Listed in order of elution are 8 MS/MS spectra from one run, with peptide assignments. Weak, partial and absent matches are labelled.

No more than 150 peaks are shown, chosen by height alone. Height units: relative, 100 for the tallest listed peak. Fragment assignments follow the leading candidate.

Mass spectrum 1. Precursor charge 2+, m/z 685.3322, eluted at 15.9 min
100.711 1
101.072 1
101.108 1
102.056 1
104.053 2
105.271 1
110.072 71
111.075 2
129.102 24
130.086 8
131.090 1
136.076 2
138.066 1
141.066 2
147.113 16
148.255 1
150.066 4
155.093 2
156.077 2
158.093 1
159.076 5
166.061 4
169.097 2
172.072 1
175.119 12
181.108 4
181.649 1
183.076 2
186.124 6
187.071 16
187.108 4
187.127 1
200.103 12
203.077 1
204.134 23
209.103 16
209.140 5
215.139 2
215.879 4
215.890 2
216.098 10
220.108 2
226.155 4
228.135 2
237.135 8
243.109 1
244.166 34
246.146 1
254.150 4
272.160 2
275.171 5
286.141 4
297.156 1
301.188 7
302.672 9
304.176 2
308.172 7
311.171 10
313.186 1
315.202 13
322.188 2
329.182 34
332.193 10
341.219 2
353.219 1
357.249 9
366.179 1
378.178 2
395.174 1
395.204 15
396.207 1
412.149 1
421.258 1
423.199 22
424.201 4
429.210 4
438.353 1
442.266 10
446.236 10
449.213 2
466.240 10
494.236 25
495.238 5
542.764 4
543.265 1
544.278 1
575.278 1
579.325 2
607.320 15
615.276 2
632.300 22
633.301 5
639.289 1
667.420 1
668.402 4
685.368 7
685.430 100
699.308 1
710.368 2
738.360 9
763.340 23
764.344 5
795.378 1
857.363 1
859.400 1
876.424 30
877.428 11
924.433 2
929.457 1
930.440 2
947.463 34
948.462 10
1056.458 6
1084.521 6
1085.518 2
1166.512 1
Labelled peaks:
ion	m/z
y1	147.113
y2	204.134
y3	275.171
y4	332.193
y5	446.236
y6	575.278
y7	632.300
y8	763.340
y9	876.424
y10	947.463
y11	1084.521
y11^2	542.764
b2	187.071
b3	286.141
b4	423.199
b5	494.236
b6	607.320
b7	738.360
b8	795.378
b9	924.433
y1-H2O	129.102
y1-NH3	130.086
y2-H2O	186.124
y2-NH3	187.108
y5-NH3	429.210
y7-NH3	615.276
y9-NH3	859.400
y10-H2O	929.457
y10-NH3	930.440
a2	159.076
a4	395.204
a5	466.240
a6	579.325
a7	710.368
int. NG	172.072
int. HA-CO	181.108
int. HA	209.103
int. VH-CO	209.140
int. VH	237.135
int. NGA	243.109
int. VHA	308.172
int. HAL	322.188
int. EVH	366.179
int. VHAL	421.258
Imm-K	101.108
Imm-E	102.056
Imm-M	104.053
Imm-H	110.072
Imm-H 13C	111.075
y1-NH3 13C	131.090
y2-H2O 13C	187.127
a4 13C	396.207
b4 13C	424.201
b5 13C	495.238
y11^2 13C	543.265
y7 13C	633.301
y8 13C	764.344
y9 13C	877.428
y10 13C	948.462
y11 13C	1085.518
What it could be:
  GEVHALMGENGAGK (more likely than not, 75%)

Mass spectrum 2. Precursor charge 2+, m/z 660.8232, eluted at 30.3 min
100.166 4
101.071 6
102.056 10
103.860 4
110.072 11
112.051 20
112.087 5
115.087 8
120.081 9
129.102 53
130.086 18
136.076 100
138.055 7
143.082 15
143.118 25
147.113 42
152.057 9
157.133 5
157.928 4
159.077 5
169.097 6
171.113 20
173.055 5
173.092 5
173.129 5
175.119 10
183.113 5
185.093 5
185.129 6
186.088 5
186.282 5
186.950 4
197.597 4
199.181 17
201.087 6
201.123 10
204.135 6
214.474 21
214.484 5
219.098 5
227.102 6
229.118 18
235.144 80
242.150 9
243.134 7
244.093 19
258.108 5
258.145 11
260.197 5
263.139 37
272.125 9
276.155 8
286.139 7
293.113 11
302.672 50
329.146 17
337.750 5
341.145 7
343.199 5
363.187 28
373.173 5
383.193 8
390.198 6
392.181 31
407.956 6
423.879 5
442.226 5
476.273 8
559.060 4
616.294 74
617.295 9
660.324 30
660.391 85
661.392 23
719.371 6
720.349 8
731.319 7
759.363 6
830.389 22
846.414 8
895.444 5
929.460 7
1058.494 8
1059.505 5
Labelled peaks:
ion	m/z
y1	147.113
y2	276.155
y3	390.198
y5	616.294
y6	731.319
y7	830.389
y8	929.460
y9	1058.494
b2	263.139
b3	392.181
y1-H2O	129.102
y1-NH3	130.086
y2-H2O	258.145
y3-NH3	373.173
a2	235.144
int. EV-CO	201.123
int. PE	227.102
int. EV	229.118
int. EN	244.093
int. YE	293.113
int. PEN	341.145
Imm-E	102.056
Imm-Y	136.076
y5 13C	617.295
y9 13C	1059.505
What it could be:
  VYEVVN(deam)PENEK (almost certain, 99%)
PTMs: deamidation on N6 | Chemical formula: C58H89N13O22 | Explained intensity: 49%

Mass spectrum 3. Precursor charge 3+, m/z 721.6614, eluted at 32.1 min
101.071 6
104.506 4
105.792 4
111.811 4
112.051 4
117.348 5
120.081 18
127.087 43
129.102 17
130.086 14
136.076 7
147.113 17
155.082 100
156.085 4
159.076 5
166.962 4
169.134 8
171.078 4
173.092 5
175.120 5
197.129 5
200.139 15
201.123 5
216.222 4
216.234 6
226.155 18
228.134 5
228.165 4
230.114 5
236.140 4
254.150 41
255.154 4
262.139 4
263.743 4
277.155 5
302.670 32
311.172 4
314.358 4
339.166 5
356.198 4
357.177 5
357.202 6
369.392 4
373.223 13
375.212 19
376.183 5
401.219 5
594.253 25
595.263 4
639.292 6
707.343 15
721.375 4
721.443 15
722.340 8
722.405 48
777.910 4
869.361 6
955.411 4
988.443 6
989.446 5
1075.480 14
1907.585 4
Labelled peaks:
ion	m/z
y1	147.113
y2	262.139
y3	376.183
y5	594.253
y6	707.343
y9	988.443
y10	1075.480
b2	155.082
b3	254.150
b4	401.219
y1-H2O	129.102
y1-NH3	130.086
b3-H2O	236.140
a2	127.087
a3	226.155
a4	373.223
int. GT	159.076
int. PV-CO	169.134
int. PV	197.129
int. IS	201.123
Imm-Q	101.071
Imm-F	120.081
b2 13C	156.085
b3 13C	255.154
y9 13C	989.446
What it could be:
  GPVFGTGNDNQSGSHISMNDK selected as M+1 (more likely than not, 80%)
  GPVFGTGN(deam)DNQSGSHISMNDK (less likely, 10%)
  GPVFGTGNDN(deam)QSGSHISMNDK (less likely, 5%)
Either deamidation, or the instrument picked a heavier isotope.

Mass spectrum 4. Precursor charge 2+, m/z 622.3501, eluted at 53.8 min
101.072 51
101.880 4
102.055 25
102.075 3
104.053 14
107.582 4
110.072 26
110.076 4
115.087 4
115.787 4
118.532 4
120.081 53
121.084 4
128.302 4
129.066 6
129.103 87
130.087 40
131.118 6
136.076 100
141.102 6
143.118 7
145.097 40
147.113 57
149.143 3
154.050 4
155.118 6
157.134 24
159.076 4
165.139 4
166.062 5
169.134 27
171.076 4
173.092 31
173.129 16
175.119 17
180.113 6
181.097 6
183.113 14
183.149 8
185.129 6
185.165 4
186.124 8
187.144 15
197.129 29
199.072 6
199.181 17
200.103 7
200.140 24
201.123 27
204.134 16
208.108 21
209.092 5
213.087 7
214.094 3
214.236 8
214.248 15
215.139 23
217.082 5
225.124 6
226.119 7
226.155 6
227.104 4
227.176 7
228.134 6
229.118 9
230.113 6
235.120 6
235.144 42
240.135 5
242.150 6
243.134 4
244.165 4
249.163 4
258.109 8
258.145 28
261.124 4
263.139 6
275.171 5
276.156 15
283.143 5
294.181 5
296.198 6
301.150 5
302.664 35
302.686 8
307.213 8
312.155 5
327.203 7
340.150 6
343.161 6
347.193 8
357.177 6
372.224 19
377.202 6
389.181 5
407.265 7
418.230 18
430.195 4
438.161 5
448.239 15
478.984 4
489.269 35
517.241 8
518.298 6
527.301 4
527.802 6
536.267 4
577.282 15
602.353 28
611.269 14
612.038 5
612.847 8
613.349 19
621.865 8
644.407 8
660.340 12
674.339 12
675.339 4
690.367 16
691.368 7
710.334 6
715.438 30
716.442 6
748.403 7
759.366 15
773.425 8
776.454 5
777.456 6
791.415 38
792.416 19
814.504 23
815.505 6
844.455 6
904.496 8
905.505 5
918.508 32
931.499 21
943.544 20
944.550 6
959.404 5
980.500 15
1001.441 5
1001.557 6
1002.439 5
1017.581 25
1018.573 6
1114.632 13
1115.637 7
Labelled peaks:
ion	m/z
y1	147.113
y2	276.156
y3	377.202
y4	448.239
y5	577.282
y6	690.367
y7	791.415
y8	904.496
y9	1017.581
y10	1114.632
b2	226.119
y1-H2O	129.103
y1-NH3	130.087
y2-H2O	258.145
b2-H2O	208.108
b2-NH3	209.092
b7-H2O	777.456
a1	101.072
precursor-H2O^2	612.847
Imm-E	102.055
a1 13C	102.075
precursor-H2O^2 13C	613.349
y6 13C	691.368
y7 13C	792.416
y8 13C	905.505
y10 13C	1115.637
What it could be:
  QPLLTLEATEK selected as M+1 (almost certain, 99%)
PTMs: none | Chemical formula: C55H95N13O19 | Explained intensity: 28%

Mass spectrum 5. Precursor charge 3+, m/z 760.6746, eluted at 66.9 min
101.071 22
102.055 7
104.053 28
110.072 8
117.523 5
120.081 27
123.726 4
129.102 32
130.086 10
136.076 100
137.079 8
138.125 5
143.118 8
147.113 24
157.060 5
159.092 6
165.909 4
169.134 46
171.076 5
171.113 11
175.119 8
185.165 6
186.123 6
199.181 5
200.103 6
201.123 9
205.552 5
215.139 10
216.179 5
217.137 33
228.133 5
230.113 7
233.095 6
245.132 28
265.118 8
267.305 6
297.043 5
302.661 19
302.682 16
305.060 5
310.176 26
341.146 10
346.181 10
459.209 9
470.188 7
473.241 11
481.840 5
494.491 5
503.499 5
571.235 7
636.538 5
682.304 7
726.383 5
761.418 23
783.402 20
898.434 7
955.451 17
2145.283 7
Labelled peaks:
ion	m/z
y1	147.113
y2	310.176
y3	473.241
y6	726.383
y7	783.402
y8	898.434
y9	955.451
b2	245.132
b3	346.181
y1-H2O	129.102
y1-NH3	130.086
a2	217.137
int. MT	233.095
int. PDQ	341.146
int. PDQE	470.188
Imm-Q	101.071
Imm-E	102.055
Imm-M	104.053
Imm-Y	136.076
Imm-Y 13C	137.079
What it could be:
  LMTPDQEYMTNGDGGPVYYK selected as M+1 (more likely than not, 80%)
  LMTPDQEYMTN(deam)GDGGPVYYK (less likely, 10%)
Either deamidation, or the instrument picked a heavier isotope.

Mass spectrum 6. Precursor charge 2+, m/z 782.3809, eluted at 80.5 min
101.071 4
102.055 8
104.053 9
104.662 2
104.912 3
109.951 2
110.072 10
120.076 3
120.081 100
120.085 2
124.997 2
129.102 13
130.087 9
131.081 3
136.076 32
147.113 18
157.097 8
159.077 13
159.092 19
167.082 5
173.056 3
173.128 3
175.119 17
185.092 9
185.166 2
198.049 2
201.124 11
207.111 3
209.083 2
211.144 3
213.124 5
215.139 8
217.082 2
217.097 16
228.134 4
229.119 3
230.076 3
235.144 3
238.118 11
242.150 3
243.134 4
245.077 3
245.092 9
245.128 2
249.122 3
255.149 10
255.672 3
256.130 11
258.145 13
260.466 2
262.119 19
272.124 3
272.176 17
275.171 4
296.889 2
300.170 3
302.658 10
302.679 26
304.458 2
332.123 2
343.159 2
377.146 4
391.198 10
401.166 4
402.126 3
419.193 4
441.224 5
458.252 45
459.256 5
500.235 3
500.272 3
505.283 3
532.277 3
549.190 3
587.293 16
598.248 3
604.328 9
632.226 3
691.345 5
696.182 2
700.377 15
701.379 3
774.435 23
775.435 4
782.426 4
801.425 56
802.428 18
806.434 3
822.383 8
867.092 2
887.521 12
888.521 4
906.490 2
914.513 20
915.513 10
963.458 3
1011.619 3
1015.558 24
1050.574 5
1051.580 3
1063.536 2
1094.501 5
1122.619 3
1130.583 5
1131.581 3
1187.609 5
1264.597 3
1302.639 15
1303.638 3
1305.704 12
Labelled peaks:
ion	m/z
y1	175.119
y3	458.252
y5	700.377
y6	801.425
y7	914.513
y8	1015.558
y9	1130.583
y10	1187.609
y11	1302.639
b2	262.119
b3	377.146
b5	549.190
y3-NH3	441.224
b2-NH3	245.092
b6-H2O	632.226
int. DG	173.056
int. TV-CO	173.128
int. TV	201.124
int. TI	215.139
int. DT	217.082
int. ND	230.076
int. VE(me)	243.134
int. NDGD	402.126
Imm-F	120.081
Imm-W	159.092
y3 13C	459.256
y5 13C	701.379
y6 13C	802.428
y7 13C	915.513
y9 13C	1131.581
y11 13C	1303.638
What it could be:
  FNDGDTITVE(me)PWR (about even, 40%)

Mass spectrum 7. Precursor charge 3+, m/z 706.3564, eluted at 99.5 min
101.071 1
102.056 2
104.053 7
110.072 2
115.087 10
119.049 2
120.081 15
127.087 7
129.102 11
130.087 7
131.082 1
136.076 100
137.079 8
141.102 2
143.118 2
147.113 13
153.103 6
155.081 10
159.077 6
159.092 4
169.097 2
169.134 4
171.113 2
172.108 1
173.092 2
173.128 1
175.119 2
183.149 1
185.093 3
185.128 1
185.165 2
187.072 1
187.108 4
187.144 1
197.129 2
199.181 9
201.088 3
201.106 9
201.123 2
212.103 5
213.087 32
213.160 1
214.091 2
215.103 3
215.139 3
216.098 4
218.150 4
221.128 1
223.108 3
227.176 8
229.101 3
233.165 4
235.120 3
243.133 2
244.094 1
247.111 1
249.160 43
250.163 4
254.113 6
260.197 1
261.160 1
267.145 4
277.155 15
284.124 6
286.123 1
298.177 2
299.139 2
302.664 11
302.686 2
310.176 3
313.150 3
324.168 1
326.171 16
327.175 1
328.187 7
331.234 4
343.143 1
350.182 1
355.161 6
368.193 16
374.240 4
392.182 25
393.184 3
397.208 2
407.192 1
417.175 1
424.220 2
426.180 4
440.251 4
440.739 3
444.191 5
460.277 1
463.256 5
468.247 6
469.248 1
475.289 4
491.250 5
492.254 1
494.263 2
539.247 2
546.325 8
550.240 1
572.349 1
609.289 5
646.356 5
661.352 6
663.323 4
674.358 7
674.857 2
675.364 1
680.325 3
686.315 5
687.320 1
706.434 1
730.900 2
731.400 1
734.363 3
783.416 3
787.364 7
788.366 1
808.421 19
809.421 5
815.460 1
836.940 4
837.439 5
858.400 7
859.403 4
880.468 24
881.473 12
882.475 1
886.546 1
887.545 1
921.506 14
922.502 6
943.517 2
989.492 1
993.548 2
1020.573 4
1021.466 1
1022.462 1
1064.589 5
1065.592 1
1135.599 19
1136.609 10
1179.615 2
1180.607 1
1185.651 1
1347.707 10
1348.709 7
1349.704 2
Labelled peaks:
ion	m/z
y1	147.113
y2	218.150
y3	331.234
y4	460.277
y5	646.356
y6	783.416
y7	880.468
y7^2	440.739
y8	993.548
y9	1064.589
y10	1179.615
y12	1347.707
y12^2	674.358
y13^2	730.900
y15^2	836.940
b2	159.077
b3	216.098
b4	313.150
b5	444.191
y1-H2O	129.102
y1-NH3	130.087
y2-NH3	201.123
b5-H2O	426.180
a2	131.082
Imm-E	102.056
Imm-M	104.053
Imm-H	110.072
Imm-W	159.092
y12^2 13C	674.857
y12^2 13C2	675.364
y13^2 13C	731.400
y15^2 13C	837.439
y7 13C	881.473
y7 13C2	882.475
y9 13C	1065.592
y12 13C	1348.709
y12 13C2	1349.704
What it could be:
  TGGPMPDLPADALPHWELAK selected as M+1 (almost certain, 99%)
PTMs: none | Chemical formula: C96H146N24O28S | Explained intensity: 22%

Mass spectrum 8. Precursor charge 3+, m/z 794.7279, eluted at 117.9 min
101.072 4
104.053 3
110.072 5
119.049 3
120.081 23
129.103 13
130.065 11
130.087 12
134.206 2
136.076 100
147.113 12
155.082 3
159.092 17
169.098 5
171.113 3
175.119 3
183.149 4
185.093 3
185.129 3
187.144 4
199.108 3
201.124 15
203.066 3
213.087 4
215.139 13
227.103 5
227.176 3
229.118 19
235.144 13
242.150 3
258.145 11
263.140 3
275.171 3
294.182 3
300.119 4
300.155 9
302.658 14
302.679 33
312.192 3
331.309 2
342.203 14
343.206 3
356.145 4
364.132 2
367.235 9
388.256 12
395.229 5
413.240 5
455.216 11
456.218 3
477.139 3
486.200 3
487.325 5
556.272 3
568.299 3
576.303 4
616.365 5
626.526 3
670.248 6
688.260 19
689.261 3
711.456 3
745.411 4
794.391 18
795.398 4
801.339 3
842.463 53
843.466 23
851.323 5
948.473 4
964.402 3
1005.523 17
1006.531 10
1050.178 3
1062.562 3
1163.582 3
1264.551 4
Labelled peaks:
ion	m/z
y1	147.113
y2	275.171
y3	388.256
y4	487.325
y5	616.365
y6	745.411
y7	842.463
y8	1005.523
b3	300.155
b4	413.240
b5	576.303
y1-H2O	129.103
y1-NH3	130.087
y2-NH3	258.145
b4-H2O	395.229
a2	215.139
precursor^3	794.391
int. LG	171.113
int. PD-CO	185.093
int. PE-CO	199.108
int. DI-CO	201.124
int. DS	203.066
int. PD	213.087
int. PE	227.103
int. DI	229.118
int. IQ	242.150
int. PDS	300.119
int. EVI	342.203
int. PEE	356.145
int. PEEV	455.216
int. PDSW	486.200
int. PEEVI	568.299
int. PDSWSD	688.260
Imm-Q	101.072
Imm-Y	136.076
Imm-W	159.092
int. EVI 13C	343.206
int. PEEV 13C	456.218
int. PDSWSD 13C	689.261
y7 13C	843.466
y8 13C	1006.531
What it could be:
  ELGLYPDSWSDIYPEEVIQK selected as M+1 (almost certain, 99%)
PTMs: none | Chemical formula: C110H161N23O36 | Explained intensity: 70%

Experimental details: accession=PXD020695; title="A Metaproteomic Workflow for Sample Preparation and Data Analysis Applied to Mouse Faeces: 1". Faecal microbial cells extracted in phosphate/Tween buffer, SDS lysis with bead beating, acetone/methanol precipitation, LysC/trypsin digestion, C18 StageTips; EASY-nLC 1200 with 20 cm C18 column, 113 min gradient, Q Exactive HF top-12 DDA with HCD. The sample: organism: mouse gut metagenome; material: faeces. The digest was prepared with trypsin. Fragmentation by HCD; spectra measured on Q Exactive HF.